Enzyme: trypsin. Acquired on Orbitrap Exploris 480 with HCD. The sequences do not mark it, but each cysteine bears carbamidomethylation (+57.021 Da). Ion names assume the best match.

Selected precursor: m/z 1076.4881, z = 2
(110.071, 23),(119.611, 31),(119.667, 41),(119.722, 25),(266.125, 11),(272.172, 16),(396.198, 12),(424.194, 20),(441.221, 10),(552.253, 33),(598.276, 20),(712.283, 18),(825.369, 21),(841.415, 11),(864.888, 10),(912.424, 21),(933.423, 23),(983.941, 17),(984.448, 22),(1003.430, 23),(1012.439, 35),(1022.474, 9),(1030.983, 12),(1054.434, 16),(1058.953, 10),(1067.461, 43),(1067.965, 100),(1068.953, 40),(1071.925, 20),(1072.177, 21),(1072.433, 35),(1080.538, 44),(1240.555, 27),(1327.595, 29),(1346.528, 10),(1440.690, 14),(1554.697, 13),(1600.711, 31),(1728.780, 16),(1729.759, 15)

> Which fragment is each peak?
y5 598.276 | y7 841.415 | y10 1080.538 | y11 1240.555 | y12 1327.595 | y13 1440.690 | y14 1600.711 | y15 1728.780 | y15^2 864.888 | y16^2 933.423 | y17^2 983.941 | b4 424.194 | b5 552.253 | b6 712.283 | b7 825.369 | b9 1072.433 | b14 1554.697 | b18^2 1003.430 | b9-H2O 1054.434 | a4 396.198 | precursor-NH3^2 1067.965 | internal HQ 266.125 | Imm-H 110.071 | y17^2 isotope 984.448

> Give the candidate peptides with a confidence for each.
ANTHQCLSCPAASRPGCHK
Match confidence: secure
Not ruled out: -